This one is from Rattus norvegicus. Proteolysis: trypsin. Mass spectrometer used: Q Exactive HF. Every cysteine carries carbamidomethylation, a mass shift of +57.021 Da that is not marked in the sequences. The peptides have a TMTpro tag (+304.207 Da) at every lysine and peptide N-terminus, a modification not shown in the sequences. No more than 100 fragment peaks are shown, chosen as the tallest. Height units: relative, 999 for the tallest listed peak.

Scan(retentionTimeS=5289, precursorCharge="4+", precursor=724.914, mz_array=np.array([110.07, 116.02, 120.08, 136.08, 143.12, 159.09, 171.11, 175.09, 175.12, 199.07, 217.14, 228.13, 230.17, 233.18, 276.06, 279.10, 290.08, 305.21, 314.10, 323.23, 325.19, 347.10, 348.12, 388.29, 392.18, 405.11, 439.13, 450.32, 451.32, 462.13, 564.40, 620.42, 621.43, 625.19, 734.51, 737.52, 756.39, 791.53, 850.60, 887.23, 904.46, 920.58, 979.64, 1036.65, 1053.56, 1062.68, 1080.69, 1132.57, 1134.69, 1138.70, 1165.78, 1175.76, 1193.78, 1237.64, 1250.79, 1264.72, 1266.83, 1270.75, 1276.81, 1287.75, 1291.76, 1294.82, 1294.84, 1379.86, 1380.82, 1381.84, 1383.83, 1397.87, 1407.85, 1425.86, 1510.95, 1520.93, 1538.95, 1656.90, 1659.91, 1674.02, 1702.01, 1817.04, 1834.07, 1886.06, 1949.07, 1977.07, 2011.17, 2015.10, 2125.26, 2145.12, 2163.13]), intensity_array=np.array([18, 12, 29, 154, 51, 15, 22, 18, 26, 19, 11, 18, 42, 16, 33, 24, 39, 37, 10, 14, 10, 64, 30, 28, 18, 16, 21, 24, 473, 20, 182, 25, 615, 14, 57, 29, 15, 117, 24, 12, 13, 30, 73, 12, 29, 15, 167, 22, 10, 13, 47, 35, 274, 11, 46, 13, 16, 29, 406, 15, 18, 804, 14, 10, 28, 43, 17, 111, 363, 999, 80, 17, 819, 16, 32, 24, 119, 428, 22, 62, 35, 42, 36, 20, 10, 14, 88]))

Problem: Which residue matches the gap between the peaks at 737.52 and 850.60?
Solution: A residue mass of 113.08, that of leucine or isoleucine (L/I), matches the observed gap of 113.08.

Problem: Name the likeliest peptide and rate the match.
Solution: {"KIETITMIYDCEGLGLK": "very strong"}

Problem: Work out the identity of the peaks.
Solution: 136.08 = immonium Y | 143.12 = GL-28 internal | 171.11 = GL internal | 228.13 = GLG internal | 276.06 = DC internal | 279.10 = YD internal | 290.08 = CE internal | 305.21 = tag ion | 347.10 = CEG internal | 392.18 = IYD internal | 405.11 = DCE internal | 439.13 = YDC internal | 451.32 = y1 | 462.13 = DCEG internal | 564.40 = y2 | 621.43 = y3 | 734.51 = y4 | 737.52 = b1 | 791.53 = y5 | 850.60 = b2 | 920.58 = y6 | 979.64 = b3 | 1053.56 = b12^2 | 1062.68 = b4-18 | 1080.69 = b4 | 1165.78 = a5 | 1175.76 = b5-18 | 1193.78 = b5 | 1266.83 = a6 | 1276.81 = b6-18 | 1294.82 = b6 | 1397.87 = a7 | 1407.85 = b7-18 | 1425.86 = b7 | 1510.95 = a8 | 1520.93 = b8-18 | 1538.95 = b8 | 1674.02 = a9 | 1702.01 = b9 | 1817.04 = b10 | 1949.07 = a11 | 1977.07 = b11 | 2145.12 = b13-18 | 2163.13 = b13

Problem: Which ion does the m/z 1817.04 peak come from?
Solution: The peak at m/z 1817.04 belongs to b10, i.e. the first 10 residues (KIETITMIYD), charge 1+.

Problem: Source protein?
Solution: SEC14-like protein 2 (Sec14l2, Q99MS0), residues 145 to 161.

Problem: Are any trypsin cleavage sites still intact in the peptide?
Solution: Missed cleavage count: 1; located after K1.